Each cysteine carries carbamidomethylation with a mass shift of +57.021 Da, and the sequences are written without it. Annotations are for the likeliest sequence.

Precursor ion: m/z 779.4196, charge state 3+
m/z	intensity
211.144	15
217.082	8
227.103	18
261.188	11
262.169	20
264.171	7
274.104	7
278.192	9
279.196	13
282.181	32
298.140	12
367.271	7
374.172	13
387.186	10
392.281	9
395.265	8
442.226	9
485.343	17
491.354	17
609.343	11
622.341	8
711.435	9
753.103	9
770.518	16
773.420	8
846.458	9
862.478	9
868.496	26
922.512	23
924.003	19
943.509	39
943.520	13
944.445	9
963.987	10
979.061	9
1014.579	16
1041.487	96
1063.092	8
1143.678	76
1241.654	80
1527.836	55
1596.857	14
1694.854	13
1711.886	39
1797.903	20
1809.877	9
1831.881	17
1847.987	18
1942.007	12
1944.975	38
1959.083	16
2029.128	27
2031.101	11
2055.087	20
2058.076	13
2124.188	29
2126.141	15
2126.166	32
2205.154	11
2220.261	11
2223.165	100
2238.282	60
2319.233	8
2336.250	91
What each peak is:
  279.196 y2
  392.281 y3
  1527.836 y12
  1694.854 y13
  1809.877 y14
  1942.007 y15
  2055.087 y16
  2126.141 y17
  2223.165 y18
  211.144 b2
  282.181 b3
  395.265 b4
  1797.903 b15
  1944.975 b16
  2058.076 b17
  261.188 y2-H2O
  262.169 y2-NH3
  1596.857 y13-H3PO4
  1711.886 y14-H3PO4
  922.512 y15-H3PO4 2+
  979.061 y16-H3PO4 2+
  1014.579 y17-H3PO4 2+
  2205.154 y18-H2O
  1063.092 y18-H3PO4 2+
  264.171 b3-H2O
  711.435 b7-H3PO4
  924.003 b16-H3PO4 2+
  963.987 b16-H2O 2+
  367.271 a4
  773.420 precursor-H2O 3+
  2336.250 precursor
Rank 1: LPALK(+4)DS(ph)PTQER(+6)EELFIQK(+4)
Assignment confidence: fairly high, 90%
Other possibilities: LPALK(+4)DSPT(ph)QER(+6)EELFIQK(+4) [very low, 5%]
The site of the modification is ambiguous.
PTMs: a SILAC label on K5, phosphorylation on S7, a heavy SILAC label on R12 and a SILAC label on K19
Share of listed intensity explained: 47%
Bond coverage: 10 of 18
Precursor neutral mass: 2335.237 Da

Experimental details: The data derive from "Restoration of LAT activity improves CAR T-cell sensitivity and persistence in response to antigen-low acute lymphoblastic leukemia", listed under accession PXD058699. The biological material was derived from Homo sapiens. The digesting enzyme was trypsin. MS used: Q Exactive HF-X. These are deconvoluted peaks, so an ion of higher charge, the precursor included, can appear at its 1+ m/z.